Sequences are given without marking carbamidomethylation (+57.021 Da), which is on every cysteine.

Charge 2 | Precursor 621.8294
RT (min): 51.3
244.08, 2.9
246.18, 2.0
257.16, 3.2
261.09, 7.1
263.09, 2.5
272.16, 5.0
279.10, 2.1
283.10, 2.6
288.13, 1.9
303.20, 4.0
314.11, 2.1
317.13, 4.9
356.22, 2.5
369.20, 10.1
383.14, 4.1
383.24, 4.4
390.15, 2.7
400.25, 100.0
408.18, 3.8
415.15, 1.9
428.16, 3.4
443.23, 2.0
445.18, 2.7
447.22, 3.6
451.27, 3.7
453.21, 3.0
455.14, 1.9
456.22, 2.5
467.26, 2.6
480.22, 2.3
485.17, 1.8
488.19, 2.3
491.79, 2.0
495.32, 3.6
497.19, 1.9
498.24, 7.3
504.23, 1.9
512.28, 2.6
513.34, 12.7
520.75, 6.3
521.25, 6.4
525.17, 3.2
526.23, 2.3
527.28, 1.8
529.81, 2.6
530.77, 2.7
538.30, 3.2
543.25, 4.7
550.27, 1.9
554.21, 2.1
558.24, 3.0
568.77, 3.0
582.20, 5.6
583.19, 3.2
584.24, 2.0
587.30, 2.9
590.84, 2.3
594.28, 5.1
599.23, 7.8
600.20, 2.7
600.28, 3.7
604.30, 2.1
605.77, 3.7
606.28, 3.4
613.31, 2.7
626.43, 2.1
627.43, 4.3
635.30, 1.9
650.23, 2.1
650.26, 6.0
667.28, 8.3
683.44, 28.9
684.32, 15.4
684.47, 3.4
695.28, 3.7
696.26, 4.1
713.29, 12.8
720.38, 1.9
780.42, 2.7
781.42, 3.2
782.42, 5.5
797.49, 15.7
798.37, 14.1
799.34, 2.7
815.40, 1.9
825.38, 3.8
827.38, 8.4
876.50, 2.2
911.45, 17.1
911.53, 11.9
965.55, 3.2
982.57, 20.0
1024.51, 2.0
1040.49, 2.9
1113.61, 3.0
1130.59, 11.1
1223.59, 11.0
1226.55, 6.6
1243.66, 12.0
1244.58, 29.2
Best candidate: EMANNGLIPGVK
Posterior probability: 0.99
Alternative assignments: -
Theoretical neutral mass: 1241.6438 Da
Precursor mass error: +0.4 ppm
Matched intensity: 38%
Backbone bonds with an ion: 9 of 11
Protein match: Small ribosomal subunit protein uS14 (rpsN, A5FN08)
Fragment ions:
  246.18 y2
  303.20 y3
  400.25 y4
  513.34 y5
  683.44 y7
  797.49 y8
  911.53 y9
  982.57 y10
  491.79 y10(2+)
  1113.61 y11
  261.09 b2
  965.55 y10-NH3
  314.11 b3-H2O
  600.20 b6-NH3
  713.29 b7-NH3
  825.38 b8-H2O
  613.31 parent-NH3(2+)
Probable co-eluting peptide: GFELNWEGHR (2+, m/z 622.79): b4 447.22, y4 498.24, y5 684.32, y6 798.37, y7 911.45, y8 1040.49

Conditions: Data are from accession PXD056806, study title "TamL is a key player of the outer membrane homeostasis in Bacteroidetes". The specimen is from Flavobacterium johnsoniae. Sample conditions: medium: CYE medium. Proteins were subjected to digestion with trypsin. Instrument used: timsTOF Pro.